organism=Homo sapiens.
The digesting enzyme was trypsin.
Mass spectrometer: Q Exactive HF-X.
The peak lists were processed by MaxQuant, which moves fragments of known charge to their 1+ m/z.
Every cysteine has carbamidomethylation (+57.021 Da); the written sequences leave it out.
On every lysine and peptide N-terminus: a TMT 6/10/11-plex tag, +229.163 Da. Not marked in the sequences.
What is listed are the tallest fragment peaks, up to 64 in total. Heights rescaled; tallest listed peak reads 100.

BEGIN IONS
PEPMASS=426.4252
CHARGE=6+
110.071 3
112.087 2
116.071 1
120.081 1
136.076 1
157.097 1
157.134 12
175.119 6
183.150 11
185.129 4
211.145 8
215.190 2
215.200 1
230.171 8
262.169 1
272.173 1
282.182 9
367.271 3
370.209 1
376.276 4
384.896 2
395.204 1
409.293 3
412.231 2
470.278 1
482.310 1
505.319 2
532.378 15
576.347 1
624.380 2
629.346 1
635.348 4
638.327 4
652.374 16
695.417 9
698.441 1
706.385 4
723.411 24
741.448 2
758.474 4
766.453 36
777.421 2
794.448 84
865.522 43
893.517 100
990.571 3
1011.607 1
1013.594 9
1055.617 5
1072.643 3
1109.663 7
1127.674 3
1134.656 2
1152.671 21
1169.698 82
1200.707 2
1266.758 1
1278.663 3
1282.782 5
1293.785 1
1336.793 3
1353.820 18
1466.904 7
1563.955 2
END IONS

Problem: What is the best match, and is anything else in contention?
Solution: RHEAAVPPLAIPSARPEKR, probability 0.99

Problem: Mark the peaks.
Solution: 110.071 (immonium H) | 112.087 (immonium R-NH3) | 157.134 (internal-LA-CO) | 175.119 (y1+) | 183.150 (internal-PL-CO) | 185.129 (internal-LA) | 211.145 (internal-PL) | 230.171 (intact tag) | 262.169 (b2++) | 282.182 (internal-PLA) | 412.231 (internal-PSAR) | 505.319 (b2-H2O+) | 532.378 (y2+) | 576.347 (y8-H2O++) | 624.380 (a3+) | 635.348 (b3-NH3+) | 638.327 (internal-PSARPE) | 652.374 (b3+) | 695.417 (a4+) | 706.385 (b4-NH3+) | 723.411 (b4+) | 741.448 (b12++) | 758.474 (y4+) | 766.453 (a5+) | 777.421 (b5-NH3+) | 794.448 (b5+) | 865.522 (a6+) | 893.517 (b6+) | 990.571 (b7+) | 1055.617 (y7-NH3+) | 1072.643 (y7+) | 1152.671 (y8-NH3+) | 1169.698 (y8+) | 1200.707 (b9+) | 1282.782 (y9+) | 1336.793 (y10-NH3+) | 1353.820 (y10+) | 1466.904 (y11+) | 1563.955 (y12+)

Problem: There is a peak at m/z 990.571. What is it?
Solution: Ion b7+ is the peak at m/z 990.571: the first 7 residues (RHEAAVP), charge 1+.